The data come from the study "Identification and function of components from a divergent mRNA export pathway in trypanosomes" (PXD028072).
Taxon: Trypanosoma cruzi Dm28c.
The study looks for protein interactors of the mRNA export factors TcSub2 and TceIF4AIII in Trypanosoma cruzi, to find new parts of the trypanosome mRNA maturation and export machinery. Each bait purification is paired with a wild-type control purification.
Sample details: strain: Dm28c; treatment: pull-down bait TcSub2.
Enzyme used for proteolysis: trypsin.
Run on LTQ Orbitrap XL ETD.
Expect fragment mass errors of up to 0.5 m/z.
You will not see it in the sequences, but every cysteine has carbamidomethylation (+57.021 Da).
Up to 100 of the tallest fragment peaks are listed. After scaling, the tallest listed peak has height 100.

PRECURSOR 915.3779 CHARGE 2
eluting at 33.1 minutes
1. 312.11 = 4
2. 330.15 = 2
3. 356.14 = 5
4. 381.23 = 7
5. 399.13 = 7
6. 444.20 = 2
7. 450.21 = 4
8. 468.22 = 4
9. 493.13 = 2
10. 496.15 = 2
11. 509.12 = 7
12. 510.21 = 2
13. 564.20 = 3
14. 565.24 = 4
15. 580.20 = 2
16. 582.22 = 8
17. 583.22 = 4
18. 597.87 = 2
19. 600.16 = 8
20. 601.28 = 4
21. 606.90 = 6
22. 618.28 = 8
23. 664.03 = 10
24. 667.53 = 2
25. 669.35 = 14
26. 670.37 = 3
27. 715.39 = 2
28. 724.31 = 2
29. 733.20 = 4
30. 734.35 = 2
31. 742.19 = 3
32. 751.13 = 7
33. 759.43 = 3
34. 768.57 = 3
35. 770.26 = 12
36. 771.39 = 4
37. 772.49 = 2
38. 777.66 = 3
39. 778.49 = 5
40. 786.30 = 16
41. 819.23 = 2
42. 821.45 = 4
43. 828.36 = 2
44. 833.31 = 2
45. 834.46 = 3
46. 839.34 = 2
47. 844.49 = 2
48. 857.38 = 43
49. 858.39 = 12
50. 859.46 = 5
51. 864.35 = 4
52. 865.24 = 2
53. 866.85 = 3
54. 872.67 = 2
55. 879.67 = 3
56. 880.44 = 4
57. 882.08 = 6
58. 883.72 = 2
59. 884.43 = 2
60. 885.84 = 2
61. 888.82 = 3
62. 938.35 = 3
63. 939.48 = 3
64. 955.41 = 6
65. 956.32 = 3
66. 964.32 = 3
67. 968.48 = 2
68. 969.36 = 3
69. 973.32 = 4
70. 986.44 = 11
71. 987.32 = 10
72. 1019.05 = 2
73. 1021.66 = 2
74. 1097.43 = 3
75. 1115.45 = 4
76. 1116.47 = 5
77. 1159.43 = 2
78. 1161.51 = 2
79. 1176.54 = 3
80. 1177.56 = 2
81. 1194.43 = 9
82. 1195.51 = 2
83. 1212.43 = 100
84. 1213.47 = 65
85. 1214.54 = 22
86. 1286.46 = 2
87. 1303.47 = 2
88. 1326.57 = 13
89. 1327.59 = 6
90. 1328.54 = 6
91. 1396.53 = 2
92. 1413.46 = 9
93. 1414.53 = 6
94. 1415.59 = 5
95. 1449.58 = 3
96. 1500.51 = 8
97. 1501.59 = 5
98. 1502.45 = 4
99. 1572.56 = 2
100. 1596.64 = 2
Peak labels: b3-H2O = 312.11, b3 = 330.15, y3 = 381.23, b4-H2O = 399.13, y4 = 509.12, y4 M+1 = 510.21, b6-H2O = 600.16, b6 = 618.28, y11^2 = 664.03, y5 = 669.35, y5 M+1 = 670.37, y6 = 770.26, y6 M+1 = 771.39, y14^2 = 786.30, y7-H2O = 839.34, b8 = 844.49, y7 = 857.38, y7 M+1 = 858.39, b9-H2O = 955.41, y8-H2O = 968.48, y8-NH3 = 969.36, b9 = 973.32, y8 = 986.44, y9-H2O = 1097.43, y9 = 1115.45, b11 = 1161.51, y10-H2O = 1194.43, y10 = 1212.43, y10 M+1 = 1213.47, b12-H2O = 1303.47, y11 = 1326.57, y11 M+1 = 1327.59, y12 = 1413.46, y12 M+1 = 1414.53, b13 = 1449.58, y13 = 1500.51, y13 M+1 = 1501.59, b14 = 1596.64
Call: EEASSNPEESTCQFSK
Probability correct: 99%
Runners-up: none in contention
Formula: C73H112N20O33S
Theoretical neutral mass: 1828.7421 Da
Bond coverage: 13 of 15
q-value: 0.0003
Protein match: 60S ribosomal protein L5 (TCDM_07951, V5BHY0)
Organism: Trypanosoma cruzi
Order taken from the database: S15-K16